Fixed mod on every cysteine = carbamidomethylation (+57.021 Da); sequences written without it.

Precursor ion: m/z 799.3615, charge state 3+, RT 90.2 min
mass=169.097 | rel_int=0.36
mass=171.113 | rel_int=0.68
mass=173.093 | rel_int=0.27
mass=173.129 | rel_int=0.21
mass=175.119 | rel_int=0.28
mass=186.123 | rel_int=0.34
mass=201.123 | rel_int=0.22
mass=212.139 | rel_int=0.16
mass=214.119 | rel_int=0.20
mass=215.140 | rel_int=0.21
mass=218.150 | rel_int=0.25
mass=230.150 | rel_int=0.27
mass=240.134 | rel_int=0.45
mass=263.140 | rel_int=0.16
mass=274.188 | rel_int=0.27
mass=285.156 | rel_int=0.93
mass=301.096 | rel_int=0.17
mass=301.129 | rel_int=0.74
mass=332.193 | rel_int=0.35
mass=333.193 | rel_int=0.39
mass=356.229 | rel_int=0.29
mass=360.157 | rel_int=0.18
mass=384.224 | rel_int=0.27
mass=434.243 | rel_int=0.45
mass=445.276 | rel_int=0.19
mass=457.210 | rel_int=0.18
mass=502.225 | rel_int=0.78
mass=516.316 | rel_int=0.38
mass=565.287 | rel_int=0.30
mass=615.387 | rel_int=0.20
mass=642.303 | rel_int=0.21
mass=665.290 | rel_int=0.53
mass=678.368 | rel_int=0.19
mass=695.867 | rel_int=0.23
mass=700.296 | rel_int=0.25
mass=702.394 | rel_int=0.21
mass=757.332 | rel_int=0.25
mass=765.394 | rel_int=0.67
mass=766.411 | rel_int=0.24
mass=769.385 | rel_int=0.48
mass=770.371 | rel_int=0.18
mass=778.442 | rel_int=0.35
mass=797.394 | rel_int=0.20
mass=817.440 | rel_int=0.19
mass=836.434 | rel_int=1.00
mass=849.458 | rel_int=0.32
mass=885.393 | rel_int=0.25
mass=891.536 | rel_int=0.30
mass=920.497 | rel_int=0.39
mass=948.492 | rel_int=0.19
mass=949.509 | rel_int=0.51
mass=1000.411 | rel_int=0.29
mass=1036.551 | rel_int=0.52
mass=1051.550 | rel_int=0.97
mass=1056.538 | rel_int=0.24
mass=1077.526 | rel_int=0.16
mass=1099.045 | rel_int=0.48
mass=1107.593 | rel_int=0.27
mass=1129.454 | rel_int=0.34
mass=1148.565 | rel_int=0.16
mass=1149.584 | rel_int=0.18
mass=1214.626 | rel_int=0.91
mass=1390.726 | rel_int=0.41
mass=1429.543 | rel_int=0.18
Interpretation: YHPMLDQDECASLASLMTWK, probability 0.99
PTMs: only the fixed ones
Precursor error: -0.8 ppm
Taxon: Myxococcus xanthus
Stretches of unproven order: Y1-H2, P3-L5, W19-K20
Matched peaks:
mass=169.097 | rel_int=0.36 | ann=unassigned
mass=171.113 | rel_int=0.68 | ann=unassigned
mass=173.093 | rel_int=0.27 | ann=unassigned
mass=173.129 | rel_int=0.21 | ann=unassigned
mass=175.119 | rel_int=0.28 | ann=unassigned
mass=186.123 | rel_int=0.34 | ann=unassigned
mass=201.123 | rel_int=0.22 | ann=unassigned
mass=212.139 | rel_int=0.16 | ann=unassigned
mass=214.119 | rel_int=0.20 | ann=unassigned
mass=215.140 | rel_int=0.21 | ann=unassigned
mass=218.150 | rel_int=0.25 | ann=unassigned
mass=230.150 | rel_int=0.27 | ann=unassigned
mass=240.134 | rel_int=0.45 | ann=unassigned
mass=263.140 | rel_int=0.16 | ann=unassigned
mass=274.188 | rel_int=0.27 | ann=unassigned
mass=285.156 | rel_int=0.93 | ann=unassigned
mass=301.096 | rel_int=0.17 | ann=unassigned
mass=301.129 | rel_int=0.74 | ann=b2
mass=332.193 | rel_int=0.35 | ann=unassigned
mass=333.193 | rel_int=0.39 | ann=y2
mass=356.229 | rel_int=0.29 | ann=unassigned
mass=360.157 | rel_int=0.18 | ann=internal-MLD
mass=384.224 | rel_int=0.27 | ann=unassigned
mass=434.243 | rel_int=0.45 | ann=y3
mass=445.276 | rel_int=0.19 | ann=unassigned
mass=457.210 | rel_int=0.18 | ann=internal-PMLD
mass=502.225 | rel_int=0.78 | ann=unassigned
mass=516.316 | rel_int=0.38 | ann=unassigned
mass=565.287 | rel_int=0.30 | ann=y4
mass=615.387 | rel_int=0.20 | ann=unassigned
mass=642.303 | rel_int=0.21 | ann=b5
mass=665.290 | rel_int=0.53 | ann=unassigned
mass=678.368 | rel_int=0.19 | ann=y5
mass=695.867 | rel_int=0.23 | ann=unassigned
mass=700.296 | rel_int=0.25 | ann=internal-PMLDQD
mass=702.394 | rel_int=0.21 | ann=unassigned
mass=757.332 | rel_int=0.25 | ann=b6
mass=765.394 | rel_int=0.67 | ann=y6
mass=766.411 | rel_int=0.24 | ann=unassigned
mass=769.385 | rel_int=0.48 | ann=unassigned
mass=770.371 | rel_int=0.18 | ann=unassigned
mass=778.442 | rel_int=0.35 | ann=unassigned
mass=797.394 | rel_int=0.20 | ann=unassigned
mass=817.440 | rel_int=0.19 | ann=unassigned
mass=836.434 | rel_int=1.00 | ann=y7
mass=849.458 | rel_int=0.32 | ann=unassigned
mass=885.393 | rel_int=0.25 | ann=b7
mass=891.536 | rel_int=0.30 | ann=unassigned
mass=920.497 | rel_int=0.39 | ann=unassigned
mass=948.492 | rel_int=0.19 | ann=unassigned
mass=949.509 | rel_int=0.51 | ann=y8
mass=1000.411 | rel_int=0.29 | ann=b8
mass=1036.551 | rel_int=0.52 | ann=y9
mass=1051.550 | rel_int=0.97 | ann=unassigned
mass=1056.538 | rel_int=0.24 | ann=unassigned
mass=1077.526 | rel_int=0.16 | ann=unassigned
mass=1099.045 | rel_int=0.48 | ann=unassigned
mass=1107.593 | rel_int=0.27 | ann=y10
mass=1129.454 | rel_int=0.34 | ann=b9
mass=1148.565 | rel_int=0.16 | ann=unassigned
mass=1149.584 | rel_int=0.18 | ann=unassigned
mass=1214.626 | rel_int=0.91 | ann=unassigned
mass=1390.726 | rel_int=0.41 | ann=unassigned
mass=1429.543 | rel_int=0.18 | ann=b12-H2O
Probably co-isolated: GLNVYCIYVAIGQK (2+, m/z 799.42): b2 171.113, b3 285.156, y3 332.193, b4 384.224, y4 445.276, y5 516.316, y6 615.387, y7 778.442, y8 891.536, y10 1214.626

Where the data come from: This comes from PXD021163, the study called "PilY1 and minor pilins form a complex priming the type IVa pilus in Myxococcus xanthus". The sample was sourced from Myxococcus xanthus DK 1622. The sample was digested using trypsin. The experiment used Q Exactive as its mass spectrometer.